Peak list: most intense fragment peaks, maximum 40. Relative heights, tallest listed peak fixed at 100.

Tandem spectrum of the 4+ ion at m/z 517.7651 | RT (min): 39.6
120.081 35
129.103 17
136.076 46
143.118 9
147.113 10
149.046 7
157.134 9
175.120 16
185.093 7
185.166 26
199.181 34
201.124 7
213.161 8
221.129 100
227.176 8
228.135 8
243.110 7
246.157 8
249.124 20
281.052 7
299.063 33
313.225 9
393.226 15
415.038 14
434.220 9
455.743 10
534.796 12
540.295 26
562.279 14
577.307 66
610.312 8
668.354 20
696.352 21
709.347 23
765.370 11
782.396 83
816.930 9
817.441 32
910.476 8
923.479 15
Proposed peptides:
- RKLNALDEAGYQFQQMR: highly likely
Mods: none | Calculated mass: 2067.0320 Da | Precursor error: -0.3 ppm | Intensity explained: 19% | Cleavages seen: 5 of 16 | Stretches of unproven order: R1-G10, Y11-Q12, Q15-M16
Fragment matches: 120.081 (F immonium) | 136.076 (Y immonium) | 175.120 (y1) | 434.220 (y3) | 534.796 (b10^2) | 562.279 (y4) | 709.347 (y5)

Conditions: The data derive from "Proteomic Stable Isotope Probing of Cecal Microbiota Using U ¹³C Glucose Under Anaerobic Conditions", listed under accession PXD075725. Sample conditions: organism: mouse cecal microbiota; treatment: 100% U-13C glucose labelling; medium: deoxygenated M9 medium with 0.3 g/L sodium thioglycolate; setting: anaerobic incubation. Cleavage enzyme: trypsin. The mass spectrometer used was Orbitrap Fusion Lumos, with HCD as the fragmentation method.